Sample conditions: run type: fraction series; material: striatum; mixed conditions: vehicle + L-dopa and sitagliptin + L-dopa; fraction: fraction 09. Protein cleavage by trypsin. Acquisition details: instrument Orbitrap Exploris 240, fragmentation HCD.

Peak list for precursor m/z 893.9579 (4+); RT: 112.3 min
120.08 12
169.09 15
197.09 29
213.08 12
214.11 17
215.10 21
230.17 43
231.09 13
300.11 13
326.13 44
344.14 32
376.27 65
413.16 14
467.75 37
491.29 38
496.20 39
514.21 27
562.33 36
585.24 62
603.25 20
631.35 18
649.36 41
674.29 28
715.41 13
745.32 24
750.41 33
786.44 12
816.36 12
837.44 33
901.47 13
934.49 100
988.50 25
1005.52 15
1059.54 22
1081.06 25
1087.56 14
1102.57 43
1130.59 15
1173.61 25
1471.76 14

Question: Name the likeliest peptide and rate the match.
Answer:
#1 [+42.0106]-ATESTAAAAIAAELVSADK[+229.1629]IEDAPAPSTSADK[+229.1629] | 0.99

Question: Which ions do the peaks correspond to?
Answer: int(AP) at 169.09; b2-H2O at 197.09; int(TE-H2O) at 213.08; int(AAA) at 214.11; b2 at 215.10; whole tag at 230.17; int(TE) at 231.09; b3-H2O at 326.13; b3 at 344.14; y1 at 376.27; b4-H2O at 413.16; y7^2+ at 467.75; y2 at 491.29; b5-H2O at 514.21; y3 at 562.33; b6-H2O at 585.24; b6 at 603.25; y4-H2O at 631.35; y4 at 649.36; b7 at 674.29; int(DK[+229.1629]IE) at 715.41; b8 at 745.32; y5 at 750.41; b9 at 816.36; y6 at 837.44; y7 at 934.49; y8-NH3 at 988.50; y8 at 1005.52; y17^2+ at 1081.06; y9 at 1102.57; y18^2+ at 1130.59; y10 at 1173.61

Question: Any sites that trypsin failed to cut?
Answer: 1 (after K19).

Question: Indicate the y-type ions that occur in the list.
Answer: y1, y2, y3, y4, y5, y6, y7, y8, y9, y10, y17 and y18.

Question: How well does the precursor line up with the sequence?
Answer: The theoretical m/z is 893.9700, which gives an error of -13.6 ppm.

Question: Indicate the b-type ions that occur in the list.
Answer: b2, b3, b6, b7, b8 and b9.